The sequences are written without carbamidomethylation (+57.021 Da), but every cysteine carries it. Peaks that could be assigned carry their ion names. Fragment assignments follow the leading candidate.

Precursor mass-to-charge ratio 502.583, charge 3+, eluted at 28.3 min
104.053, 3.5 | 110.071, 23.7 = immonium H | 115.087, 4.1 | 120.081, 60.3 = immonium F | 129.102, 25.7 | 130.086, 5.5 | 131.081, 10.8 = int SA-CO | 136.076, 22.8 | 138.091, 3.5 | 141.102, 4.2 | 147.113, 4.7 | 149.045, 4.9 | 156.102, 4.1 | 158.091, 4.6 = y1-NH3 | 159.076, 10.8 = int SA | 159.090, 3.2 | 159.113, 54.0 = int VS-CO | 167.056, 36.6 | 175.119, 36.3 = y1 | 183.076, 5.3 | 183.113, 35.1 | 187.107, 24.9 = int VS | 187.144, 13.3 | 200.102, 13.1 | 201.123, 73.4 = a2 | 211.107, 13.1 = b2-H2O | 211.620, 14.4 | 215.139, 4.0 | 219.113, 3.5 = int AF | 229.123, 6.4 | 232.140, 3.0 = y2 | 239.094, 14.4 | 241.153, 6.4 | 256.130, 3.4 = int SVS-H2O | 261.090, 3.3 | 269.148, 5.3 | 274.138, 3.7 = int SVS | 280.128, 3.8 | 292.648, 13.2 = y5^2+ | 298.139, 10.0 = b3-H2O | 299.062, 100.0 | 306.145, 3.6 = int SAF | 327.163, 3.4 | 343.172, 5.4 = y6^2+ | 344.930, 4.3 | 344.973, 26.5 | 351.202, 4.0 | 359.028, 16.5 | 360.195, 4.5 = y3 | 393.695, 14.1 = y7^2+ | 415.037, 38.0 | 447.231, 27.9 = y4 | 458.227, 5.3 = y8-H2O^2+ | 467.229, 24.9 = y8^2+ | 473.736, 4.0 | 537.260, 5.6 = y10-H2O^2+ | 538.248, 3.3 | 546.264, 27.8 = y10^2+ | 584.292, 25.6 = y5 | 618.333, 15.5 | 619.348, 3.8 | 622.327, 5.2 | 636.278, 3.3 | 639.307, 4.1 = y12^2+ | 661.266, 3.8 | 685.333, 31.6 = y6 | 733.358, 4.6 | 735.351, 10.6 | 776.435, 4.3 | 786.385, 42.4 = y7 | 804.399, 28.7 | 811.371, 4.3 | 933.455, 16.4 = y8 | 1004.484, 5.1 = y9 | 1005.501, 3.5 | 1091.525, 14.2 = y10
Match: EVSVSAFTTHSQGR
Confidence: very strong, 99%
Bonds covered: 11 of 13
Protein: Tsukushi (TSKU, Q8WUA8)
Protein positions: 145-158
Species: Homo sapiens
Measured neutral mass: 1504.727 Da

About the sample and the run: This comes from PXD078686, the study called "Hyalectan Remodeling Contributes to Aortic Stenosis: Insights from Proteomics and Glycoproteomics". Organism(s): Homo sapiens. The sample: material: aortic valve leaflet; extract: 4 M guanidine hydrochloride extract (core matrisome), deglycosylated. Enzyme: trypsin. How were the spectra acquired? On Q Exactive HF, using HCD.